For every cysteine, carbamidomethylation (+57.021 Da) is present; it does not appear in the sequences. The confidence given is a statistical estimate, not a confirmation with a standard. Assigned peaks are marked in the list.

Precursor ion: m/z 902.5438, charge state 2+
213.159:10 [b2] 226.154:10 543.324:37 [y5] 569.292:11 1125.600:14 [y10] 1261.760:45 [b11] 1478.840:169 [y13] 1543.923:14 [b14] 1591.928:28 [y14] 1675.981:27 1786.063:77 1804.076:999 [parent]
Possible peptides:
- VLLPKKTESHKPGKNK: probable, 90%
Formula: C81H142N24O22; Calculated monoisotopic mass: 1803.0731 Da; Bond coverage: 5 of 15; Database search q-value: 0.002; Taxon: Homo sapiens; Precursor neutral mass: 1803.073 Da

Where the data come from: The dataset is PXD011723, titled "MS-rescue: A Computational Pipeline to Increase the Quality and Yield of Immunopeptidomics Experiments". Material from Homo sapiens was analysed. Sample details: strain: Jurkat; material: cells; health: T-cell acute lymphoblastic leukemia; treatment: lysis with sodium deoxycholate; dose: 0.25% (w/v); extract: HLA class I immunoprecipitation (W6/32); fraction: pooled odd fractions. Sample preparation did not include digestion with a protease. Data were collected on Orbitrap Fusion Lumos.